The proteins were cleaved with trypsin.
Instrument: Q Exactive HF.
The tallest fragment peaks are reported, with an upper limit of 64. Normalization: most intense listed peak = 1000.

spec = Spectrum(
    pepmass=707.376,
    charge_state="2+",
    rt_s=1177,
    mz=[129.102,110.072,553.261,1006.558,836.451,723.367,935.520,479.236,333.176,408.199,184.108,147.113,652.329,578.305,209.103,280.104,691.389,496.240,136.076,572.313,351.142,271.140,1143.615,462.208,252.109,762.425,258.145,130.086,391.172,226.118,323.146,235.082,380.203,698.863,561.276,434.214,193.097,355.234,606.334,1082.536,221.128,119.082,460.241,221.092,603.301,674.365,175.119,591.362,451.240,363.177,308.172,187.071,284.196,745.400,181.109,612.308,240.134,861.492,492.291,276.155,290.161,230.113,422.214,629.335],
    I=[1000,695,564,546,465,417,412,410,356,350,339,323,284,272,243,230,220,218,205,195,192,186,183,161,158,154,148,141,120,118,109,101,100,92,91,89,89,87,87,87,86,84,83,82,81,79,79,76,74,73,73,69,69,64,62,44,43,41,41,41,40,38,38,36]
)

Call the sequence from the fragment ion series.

The neutral mass is 1412.737 Da for the 2+ precursor at m/z 707.376.

y-ion ladder, read starting at the C-terminus, from H2O plus a proton (19.018):
y1 147.113: +128.095 = K
y2 276.155: +129.042 = E
y3 333.176: +57.021 = G
y4 496.240: +163.064 = Y
y5 553.261: +57.021 = G
y6 652.329: +99.068 = V
y7 723.367: +71.038 = A
y8 836.451: +113.084 = L/I
y9 935.520: +99.069 = V
y10 1006.558: +71.038 = A
y11 1143.615: +137.057 = H
Remainder from the last y ion to MH+: 270.13 = maybe N + R; order not shown

From a start of one proton (1.007), the b ions read from the N-terminal end:
b2 271.140: +270.133 = maybe N + R; order not shown
b3 408.199: +137.059 = H
b4 479.236: +71.037 = A
b5 578.305: +99.069 = V
b6 691.389: +113.084 = L/I
b7 762.425: +71.036 = A
b8 861.492: +99.067 = V

So far the sequence reads [gap 270.133]HAVLAVGYGEK, with masses in place of the unread parts. Mass does not tell L from I, so L stands for either.

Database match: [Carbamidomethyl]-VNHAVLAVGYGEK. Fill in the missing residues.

Gap 270.133 -> [Carbamidomethyl]-VN (270.133)
Peptide mass: 1412.741 Da (calculated).

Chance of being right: 0.85
Ion assignments:
| m/z | ion |
|---|---|
| 147.11 | y1 |
| 276.16 | y2 |
| 333.18 | y3 |
| 496.24 | y4 |
| 553.26 | y5 |
| 652.33 | y6 |
| 723.37 | y7 |
| 836.45 | y8 |
| 935.52 | y9 |
| 1006.56 | y10 |
| 1143.62 | y11 |
| 572.31 | y11 2+ |
| 629.34 | y12 2+ |
| 271.14 | b2 |
| 408.20 | b3 |
| 479.24 | b4 |
| 578.31 | b5 |
| 691.39 | b6 |
| 762.43 | b7 |
| 861.49 | b8 |
| 130.09 | y1-NH3 |
| 258.15 | y2-H2O |
| 391.17 | b3-NH3 |
| 462.21 | b4-NH3 |
| 561.28 | b5-NH3 |
| 674.37 | b6-NH3 |
| 745.40 | b7-NH3 |
| 129.10 | a1 |
| 380.20 | a3 |
| 451.24 | a4 |
| 698.86 | precursor-NH3 2+ |
| 181.11 | HA-CO internal |
| 187.07 | GE internal |
| 193.10 | GY-CO internal |
| 209.10 | HA internal |
| 221.09 | GY internal |
| 252.11 | NH internal |
| 284.20 | AVL internal |
| 308.17 | HAV internal |
| 323.15 | NHA internal |
| 355.23 | AVLA internal |
| 422.21 | NHAV internal |
| 110.07 | immonium H |
| 136.08 | immonium Y |